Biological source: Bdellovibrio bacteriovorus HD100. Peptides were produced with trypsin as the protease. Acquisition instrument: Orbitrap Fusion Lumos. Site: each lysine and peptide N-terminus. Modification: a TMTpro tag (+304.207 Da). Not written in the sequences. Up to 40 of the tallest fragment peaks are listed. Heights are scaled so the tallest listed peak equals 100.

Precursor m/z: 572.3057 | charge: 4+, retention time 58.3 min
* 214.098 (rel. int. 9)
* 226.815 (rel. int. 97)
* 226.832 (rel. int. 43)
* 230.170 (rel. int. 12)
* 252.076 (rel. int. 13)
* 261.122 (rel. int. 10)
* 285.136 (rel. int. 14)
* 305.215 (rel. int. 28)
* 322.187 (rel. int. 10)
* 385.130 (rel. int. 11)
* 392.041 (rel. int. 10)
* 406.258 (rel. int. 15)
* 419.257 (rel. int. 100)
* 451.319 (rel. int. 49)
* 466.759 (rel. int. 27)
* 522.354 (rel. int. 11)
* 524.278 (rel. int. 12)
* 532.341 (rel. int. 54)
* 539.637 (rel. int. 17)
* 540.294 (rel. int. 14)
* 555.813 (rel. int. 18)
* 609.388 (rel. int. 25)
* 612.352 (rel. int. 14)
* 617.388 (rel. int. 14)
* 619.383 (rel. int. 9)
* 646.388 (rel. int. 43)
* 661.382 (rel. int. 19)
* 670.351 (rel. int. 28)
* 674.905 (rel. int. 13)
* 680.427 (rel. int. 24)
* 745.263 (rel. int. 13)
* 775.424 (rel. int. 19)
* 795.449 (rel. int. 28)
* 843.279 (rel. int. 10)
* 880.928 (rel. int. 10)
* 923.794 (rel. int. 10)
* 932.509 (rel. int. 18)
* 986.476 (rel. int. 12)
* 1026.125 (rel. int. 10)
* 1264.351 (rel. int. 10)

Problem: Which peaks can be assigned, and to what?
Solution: PY internal at 261.122; FH internal at 285.136; intact tag at 305.215; b1+ at 419.257; y1+ at 451.319; y6++ at 466.759; y2+ at 522.354; b2+ at 532.341; y7++ at 540.294; y3+ at 609.388; b3+ at 646.388; y9++ at 670.351; y4+ at 680.427; b4+ at 775.424; y5+ at 795.449; y6+ at 932.509

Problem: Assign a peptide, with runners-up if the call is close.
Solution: NINETAPYFHDASAK
Conf.: almost certain

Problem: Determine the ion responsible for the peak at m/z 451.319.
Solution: m/z 451.319 is due to y1+, that is, the last residue (K), charge 1+.

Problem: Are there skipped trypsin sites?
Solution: No, none.

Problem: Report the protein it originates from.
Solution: CcpA protein (ccpA, Q6MPF1), residues 290 to 304.

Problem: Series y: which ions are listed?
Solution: y1, y2, y3, y4, y5, y6, y7 and y9.